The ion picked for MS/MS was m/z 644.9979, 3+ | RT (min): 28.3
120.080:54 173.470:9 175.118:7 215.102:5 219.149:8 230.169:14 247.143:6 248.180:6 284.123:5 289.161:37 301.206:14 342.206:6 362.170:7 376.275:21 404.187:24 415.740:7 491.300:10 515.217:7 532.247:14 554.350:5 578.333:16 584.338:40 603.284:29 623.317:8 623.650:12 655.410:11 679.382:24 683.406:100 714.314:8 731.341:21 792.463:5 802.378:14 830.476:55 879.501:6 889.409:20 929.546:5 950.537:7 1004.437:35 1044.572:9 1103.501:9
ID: (tmt)-APWVFVDSAQAQN(deam)GGR (0.99)
Elemental formula: C83[13C]4H130N23[15N]O26; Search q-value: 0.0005; Species: Chaetomium thermophilum; Order not fixed by the main ion series: P2-W3
Annotation:
ion	m/z
b4	683.406
b5	830.476
immonium F	120.080
b3	584.338
y3	289.161
y10	1004.437
y6	603.284
y4	404.187
y7	731.341
y9	889.409
y5	532.247
y8	802.378
tag ion	230.169
b1	301.206
a4	655.410
y11	1103.501
b7	1044.572
VF-28 internal	219.149
y7-17	714.314
y1	175.118
FVD internal	362.170
y5-17	515.217
VF internal	247.143
b6	929.546
VD internal	215.102

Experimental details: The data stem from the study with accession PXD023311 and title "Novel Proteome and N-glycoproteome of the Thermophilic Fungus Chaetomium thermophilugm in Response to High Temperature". The material is from Thermochaetoides thermophila. Protease: trypsin. Which instrument and fragmentation? Q Exactive Plus and HCD.